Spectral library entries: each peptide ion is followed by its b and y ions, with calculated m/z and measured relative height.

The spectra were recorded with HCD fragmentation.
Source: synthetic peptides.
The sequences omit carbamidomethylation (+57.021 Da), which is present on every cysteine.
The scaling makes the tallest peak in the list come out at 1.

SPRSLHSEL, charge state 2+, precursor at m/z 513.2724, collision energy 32
132.102 = 0.057 [y1]
261.145 = 0.030 [y2]
339.688 = 0.878 [b6 2+]
341.193 = 0.045 [b3]
348.177 = 0.070 [y3]
383.204 = 1.000 [b7 2+]
428.225 = 0.075 [b4]
447.725 = 0.950 [b8 2+]
469.756 = 0.040 [y8 2+]
485.235 = 0.110 [y4]
541.309 = 0.433 [b5]
598.320 = 0.012 [y5]
678.368 = 0.783 [b6]
765.400 = 0.134 [b7]
841.453 = 0.022 [y7]
894.443 = 0.045 [b8]

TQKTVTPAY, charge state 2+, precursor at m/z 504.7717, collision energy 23
182.081 = 0.667 [y1]
230.114 = 0.304 [b2]
253.118 = 0.058 [y2]
330.190 = 0.014 [b6 2+]
350.171 = 1.000 [y3]
358.208 = 0.028 [b3]
378.716 = 0.249 [b7 2+]
414.235 = 0.599 [b8 2+]
451.219 = 0.230 [y4]
454.248 = 0.036 [y8 2+]
459.256 = 0.032 [b4]
550.287 = 0.008 [y5]
558.325 = 0.163 [b5]
651.335 = 0.030 [y6]
659.372 = 0.754 [b6]
756.425 = 0.025 [b7]
779.430 = 0.480 [y7]
827.462 = 0.619 [b8]
907.488 = 0.025 [y8]

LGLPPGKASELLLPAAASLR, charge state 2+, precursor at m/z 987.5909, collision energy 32
171.113 = 0.010 [b2]
175.119 = 0.032 [y1]
284.197 = 0.042 [b3]
375.235 = 0.006 [y3]
381.250 = 0.040 [b4]
446.272 = 0.006 [y4]
517.309 = 0.007 [y5]
535.324 = 0.006 [b6]
685.399 = 0.180 [y7]
734.456 = 0.024 [b8]
797.470 = 0.064 [y16 2+]
798.483 = 0.090 [y8]
821.488 = 0.006 [b9]
845.996 = 1.000 [y17 2+]
902.538 = 0.008 [y18 2+]
911.567 = 0.062 [y9]
950.531 = 0.009 [b10]
1024.651 = 0.046 [y10]
1153.694 = 0.020 [y11]
1176.699 = 0.010 [b12]
1240.726 = 0.087 [y12]
1311.763 = 0.095 [y13]
1439.858 = 0.006 [y14]
1496.880 = 0.009 [y15]
1593.932 = 0.062 [y16]

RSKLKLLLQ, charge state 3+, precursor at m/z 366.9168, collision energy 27
147.076 = 0.379 [y1]
243.163 = 0.014 [b4 2+]
244.140 = 0.015 [b2]
260.160 = 0.039 [y2]
307.211 = 0.070 [b5 2+]
307.715 = 0.017 [y5 2+]
363.753 = 0.185 [b6 2+]
364.257 = 0.066 [y6 2+]
372.235 = 0.042 [b3]
420.295 = 0.867 [b7 2+]
476.837 = 1.000 [b8 2+]
486.329 = 0.015 [y4]
613.414 = 0.060 [b5]
614.424 = 0.029 [y5]
726.498 = 0.089 [b6]
727.508 = 0.035 [y6]
839.583 = 0.040 [b7]

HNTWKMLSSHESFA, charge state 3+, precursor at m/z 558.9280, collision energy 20
237.123 = 0.481 [y2]
252.109 = 0.120 [b2]
324.155 = 0.094 [y3]
334.169 = 0.084 [b5 2+]
353.157 = 0.030 [b3]
399.689 = 0.284 [b6 2+]
439.206 = 0.033 [y8 2+]
453.198 = 0.056 [y4]
456.231 = 0.278 [b7 2+]
499.747 = 0.040 [b8 2+]
504.726 = 0.150 [y9 2+]
539.236 = 0.160 [b4]
543.263 = 0.027 [b9 2+]
568.774 = 0.040 [y10 2+]
590.257 = 0.035 [y5]
611.793 = 0.279 [b10 2+]
667.331 = 0.221 [b5]
676.314 = 0.409 [b11 2+]
712.337 = 0.154 [y12 2+]
719.830 = 1.000 [b12 2+]
764.321 = 0.297 [y7]
769.359 = 0.280 [y13 2+]
793.364 = 0.353 [b13 2+]
877.405 = 0.195 [y8]
1008.445 = 0.120 [y9]

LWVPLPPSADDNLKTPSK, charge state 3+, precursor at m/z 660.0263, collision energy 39
147.113 = 0.347 [y1]
234.145 = 0.174 [y2]
300.171 = 1.000 [b2]
331.198 = 0.549 [y3]
432.245 = 0.203 [y4]
560.340 = 0.073 [y5]
588.299 = 0.061 [y11 2+]
636.825 = 0.243 [y12 2+]
685.352 = 0.729 [y13 2+]
787.467 = 0.088 [y7]
1017.521 = 0.048 [y9]
1088.558 = 0.049 [y10]
1175.590 = 0.072 [y11]
1272.643 = 0.136 [y12]
1369.696 = 0.096 [y13]